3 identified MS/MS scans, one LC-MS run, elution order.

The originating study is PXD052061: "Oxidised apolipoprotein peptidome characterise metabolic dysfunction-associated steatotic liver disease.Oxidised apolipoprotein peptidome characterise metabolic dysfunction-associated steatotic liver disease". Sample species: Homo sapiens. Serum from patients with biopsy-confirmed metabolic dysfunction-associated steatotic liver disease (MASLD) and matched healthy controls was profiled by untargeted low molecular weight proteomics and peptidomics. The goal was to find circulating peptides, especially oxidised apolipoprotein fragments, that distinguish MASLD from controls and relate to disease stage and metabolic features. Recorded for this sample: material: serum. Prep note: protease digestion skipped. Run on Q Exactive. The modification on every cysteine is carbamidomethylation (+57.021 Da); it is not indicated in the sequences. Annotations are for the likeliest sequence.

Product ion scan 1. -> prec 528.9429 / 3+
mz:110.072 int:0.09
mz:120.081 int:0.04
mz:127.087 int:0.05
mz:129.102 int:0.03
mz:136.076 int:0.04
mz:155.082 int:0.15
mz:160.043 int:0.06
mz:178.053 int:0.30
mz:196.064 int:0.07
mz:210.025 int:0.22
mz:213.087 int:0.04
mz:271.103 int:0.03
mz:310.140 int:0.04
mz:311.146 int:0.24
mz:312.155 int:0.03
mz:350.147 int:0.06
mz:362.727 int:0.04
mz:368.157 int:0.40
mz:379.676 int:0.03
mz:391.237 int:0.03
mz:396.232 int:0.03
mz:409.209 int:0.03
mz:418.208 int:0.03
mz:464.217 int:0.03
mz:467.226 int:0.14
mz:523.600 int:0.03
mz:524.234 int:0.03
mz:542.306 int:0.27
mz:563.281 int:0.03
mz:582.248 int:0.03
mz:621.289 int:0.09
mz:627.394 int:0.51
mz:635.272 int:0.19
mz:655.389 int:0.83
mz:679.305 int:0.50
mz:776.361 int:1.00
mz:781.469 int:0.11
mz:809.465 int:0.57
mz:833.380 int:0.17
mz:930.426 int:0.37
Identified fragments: y2+ at 271.103; y3+ at 368.157; y4+ at 467.226; y5+ at 582.248; y6+ at 679.305; y7+ at 776.361; y8+ at 833.380; y9+ at 930.426; b5+ at 542.306; b6+ at 655.389; b8+ at 809.465; y3-H2O+ at 350.147; y7-H2O++ at 379.676; b8-H2O++ at 396.232; a6+ at 627.394; a8+ at 781.469; internal PG-CO at 127.087; internal PG at 155.082; internal PD at 213.087; internal PPD at 310.140; internal PDV at 312.155; internal PPDV at 409.209; internal PGPPD at 464.217; internal PDVPD at 524.234; internal PGPPDV at 563.281; internal PPDVPD at 621.289; immonium H at 110.072
First choice: SRQLGLPGPPDVPDH (0.99)
Intensity explained: 81% | Protein match: Inter-alpha-trypsin inhibitor heavy chain H4 (ITIH4, Q14624) | Residues: 667-681 | Protein's organism: Homo sapiens

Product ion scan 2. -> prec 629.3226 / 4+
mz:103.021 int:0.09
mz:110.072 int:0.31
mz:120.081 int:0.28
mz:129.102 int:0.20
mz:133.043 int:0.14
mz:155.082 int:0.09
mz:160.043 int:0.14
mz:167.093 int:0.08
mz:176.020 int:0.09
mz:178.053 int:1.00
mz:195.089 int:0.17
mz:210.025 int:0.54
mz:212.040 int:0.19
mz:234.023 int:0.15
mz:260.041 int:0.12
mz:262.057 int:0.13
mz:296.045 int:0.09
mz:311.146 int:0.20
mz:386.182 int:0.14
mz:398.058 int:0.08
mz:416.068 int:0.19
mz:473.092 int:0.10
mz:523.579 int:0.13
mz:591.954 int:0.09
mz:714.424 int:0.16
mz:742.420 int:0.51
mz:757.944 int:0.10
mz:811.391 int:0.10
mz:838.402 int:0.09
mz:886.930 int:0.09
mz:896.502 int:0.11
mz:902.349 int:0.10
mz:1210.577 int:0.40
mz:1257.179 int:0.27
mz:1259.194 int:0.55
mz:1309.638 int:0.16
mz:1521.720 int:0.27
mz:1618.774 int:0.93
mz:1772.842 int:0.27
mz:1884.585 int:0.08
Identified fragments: y10+ at 1210.577; y11+ at 1309.638; y13+ at 1521.720; y14+ at 1618.774; y15++ at 838.402; y16+ at 1772.842; y16++ at 886.930; b7+ at 742.420; b9+ at 896.502; a7+ at 714.424; immonium H at 110.072; immonium F at 120.081
First choice: SSRQLGLPGPPDVPDHAAYHPFR (0.90)
Intensity explained: 40% | Protein match: Inter-alpha-trypsin inhibitor heavy chain H4 (ITIH4, Q14624) | Residues: 666-688 | Protein's organism: Homo sapiens

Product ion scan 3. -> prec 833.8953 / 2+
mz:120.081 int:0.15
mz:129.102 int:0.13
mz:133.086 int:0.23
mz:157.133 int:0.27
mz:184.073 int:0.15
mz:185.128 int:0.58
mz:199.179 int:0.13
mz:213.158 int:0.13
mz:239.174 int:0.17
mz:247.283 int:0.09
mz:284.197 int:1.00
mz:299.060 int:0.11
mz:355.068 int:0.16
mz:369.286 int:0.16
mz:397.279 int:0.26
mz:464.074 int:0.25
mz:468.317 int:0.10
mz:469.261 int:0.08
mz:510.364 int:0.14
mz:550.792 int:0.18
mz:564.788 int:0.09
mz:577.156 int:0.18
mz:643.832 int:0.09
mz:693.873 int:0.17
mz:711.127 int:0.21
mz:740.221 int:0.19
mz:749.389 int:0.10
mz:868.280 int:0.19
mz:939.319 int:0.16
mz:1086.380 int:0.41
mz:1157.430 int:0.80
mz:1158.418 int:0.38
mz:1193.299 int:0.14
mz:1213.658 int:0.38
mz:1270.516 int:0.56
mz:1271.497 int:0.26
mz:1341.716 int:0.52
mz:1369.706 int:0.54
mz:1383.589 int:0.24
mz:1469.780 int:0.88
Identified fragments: y11+ at 1270.516; y12+ at 1383.589; b2+ at 185.128; b3+ at 284.197; b4+ at 397.279; b5+ at 468.317; a2+ at 157.133; a4+ at 369.286; immonium F at 120.081
First choice: ALVLADAGLCCIDEF (0.90)
Intensity explained: 30% | Protein match: DNA helicase MCM9 (MCM9, Q9NXL9) | Residues: 402-416 | Protein's organism: Homo sapiens